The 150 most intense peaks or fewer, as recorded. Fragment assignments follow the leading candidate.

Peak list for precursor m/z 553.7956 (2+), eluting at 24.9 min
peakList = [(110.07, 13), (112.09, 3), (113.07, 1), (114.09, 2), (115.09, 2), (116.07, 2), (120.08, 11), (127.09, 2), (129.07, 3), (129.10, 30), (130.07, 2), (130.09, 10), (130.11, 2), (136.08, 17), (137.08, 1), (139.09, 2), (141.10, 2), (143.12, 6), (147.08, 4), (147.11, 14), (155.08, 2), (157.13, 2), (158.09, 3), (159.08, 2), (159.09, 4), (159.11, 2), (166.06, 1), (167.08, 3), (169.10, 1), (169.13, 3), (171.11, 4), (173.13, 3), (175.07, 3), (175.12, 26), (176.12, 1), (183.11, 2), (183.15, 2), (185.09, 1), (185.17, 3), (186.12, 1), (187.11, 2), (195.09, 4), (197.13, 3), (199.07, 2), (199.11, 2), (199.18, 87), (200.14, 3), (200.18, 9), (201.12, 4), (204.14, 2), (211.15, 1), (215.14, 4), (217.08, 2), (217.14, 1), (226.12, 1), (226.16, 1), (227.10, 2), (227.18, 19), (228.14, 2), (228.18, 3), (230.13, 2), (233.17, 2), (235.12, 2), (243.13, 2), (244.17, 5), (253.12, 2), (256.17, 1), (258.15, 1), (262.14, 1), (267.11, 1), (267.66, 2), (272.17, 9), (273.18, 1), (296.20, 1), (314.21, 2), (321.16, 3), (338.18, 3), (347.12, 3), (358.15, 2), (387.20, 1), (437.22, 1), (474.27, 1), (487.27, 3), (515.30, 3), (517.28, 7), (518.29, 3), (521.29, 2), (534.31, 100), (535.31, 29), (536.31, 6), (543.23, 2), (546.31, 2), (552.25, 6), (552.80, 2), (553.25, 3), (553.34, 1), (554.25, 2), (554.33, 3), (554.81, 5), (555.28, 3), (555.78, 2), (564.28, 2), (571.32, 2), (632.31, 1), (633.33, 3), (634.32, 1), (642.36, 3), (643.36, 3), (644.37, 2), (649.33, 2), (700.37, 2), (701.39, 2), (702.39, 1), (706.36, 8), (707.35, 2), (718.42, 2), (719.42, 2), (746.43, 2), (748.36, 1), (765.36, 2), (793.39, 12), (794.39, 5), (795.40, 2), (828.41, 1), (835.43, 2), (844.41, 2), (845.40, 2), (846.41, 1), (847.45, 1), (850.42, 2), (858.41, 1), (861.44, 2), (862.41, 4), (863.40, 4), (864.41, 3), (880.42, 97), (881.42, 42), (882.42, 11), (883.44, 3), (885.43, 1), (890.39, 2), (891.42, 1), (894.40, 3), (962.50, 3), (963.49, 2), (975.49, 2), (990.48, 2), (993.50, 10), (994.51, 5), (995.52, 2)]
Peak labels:
  175.12 y1
  338.18 y2
  534.31 y4
  649.33 y5
  706.36 y6
  793.39 y7
  880.42 y8
  993.50 y9
  227.18 b2
  314.21 b3
  158.09 y1-NH3
  321.16 y2-NH3
  517.28 y4-NH3
  632.31 y5-NH3
  862.41 y8-H2O
  975.49 y9-H2O
  296.20 b3-H2O
  199.18 a2
  147.08 SS-CO internal
  169.13 PV-CO internal
  173.13 IS-CO internal
  175.07 SS internal
  183.11 IS-H2O internal
  197.13 PV internal
  201.12 IS internal
  347.12 SSGD internal
  112.09 imm(R-NH3)
  136.08 imm(Y)
  137.08 imm(Y) 13C
  176.12 y1 13C
  200.18 a2 13C
  228.18 b2 13C
  535.31 y4 13C
  536.31 y4 13C2
  794.39 y7 13C
  881.42 y8 13C
  882.42 y8 13C2
  994.51 y9 13C
  995.52 y9 13C2
What it could be:
- IISSGDPVYR	0.99
Mods: none
Formula: C49H79N13O16
Calculated mass: 1105.5768 Da
Mass error: -0.1 ppm
Share of listed intensity explained: 63%
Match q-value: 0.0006
Order taken from the database: P7-V8

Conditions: The proteins had been digested by trypsin. Fragmentation was done with HCD.